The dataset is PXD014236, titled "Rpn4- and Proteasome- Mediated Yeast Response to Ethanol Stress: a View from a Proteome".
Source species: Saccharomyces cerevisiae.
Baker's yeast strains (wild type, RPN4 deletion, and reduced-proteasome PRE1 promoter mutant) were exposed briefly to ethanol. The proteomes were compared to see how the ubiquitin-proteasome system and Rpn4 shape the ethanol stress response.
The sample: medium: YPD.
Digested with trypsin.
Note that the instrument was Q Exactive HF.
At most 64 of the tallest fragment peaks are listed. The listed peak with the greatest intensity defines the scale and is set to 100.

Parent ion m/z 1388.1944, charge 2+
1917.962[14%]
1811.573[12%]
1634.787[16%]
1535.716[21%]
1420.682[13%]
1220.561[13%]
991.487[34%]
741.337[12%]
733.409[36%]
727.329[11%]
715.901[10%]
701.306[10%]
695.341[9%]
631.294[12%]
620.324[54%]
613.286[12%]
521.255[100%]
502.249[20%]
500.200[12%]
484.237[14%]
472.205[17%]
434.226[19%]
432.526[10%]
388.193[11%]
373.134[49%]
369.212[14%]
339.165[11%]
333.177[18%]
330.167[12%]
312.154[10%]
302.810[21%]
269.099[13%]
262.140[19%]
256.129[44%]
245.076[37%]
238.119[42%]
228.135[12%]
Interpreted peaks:
y2 +DK 262.140
y3 +A 333.177
y4 +T 434.226
y5 +S 521.255
y6 +V 620.324
y7 +L 733.409
y9 +EE 991.487
y11 +ND 1220.561
y13 +SL 1420.682
y14 +D 1535.716
y15 +V 1634.787
y18 +GLI 1917.962
b5 502.249
b6 +E 631.294
b3-H2O 256.129
b4-H2O 369.212
b5-H2O 484.237
b6-H2O 613.286
b7-H2O 741.337
int(QV) 228.135
int(DE) 245.076
int(TID-H2O) 312.154
int(TID) 330.167
int(DEQ) 373.134
int(DEQV) 472.205
Best match: ATTIDEQVGLIVDSLNDEELVSTADK (prob. 0.99)
Molecular formula: C117H195N29O48; Calculated mass: 2774.3709 Da; Mass error: +1.2 ppm; Intensity explained: 78%; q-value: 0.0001; Protein match: Zuotin (ZUO1, P32527); Measured neutral mass: 2774.374 Da; Order not shown by the fragments: A1-D5, Q7-V8, G9-I11, S14-L15, N16-D17, D25-K26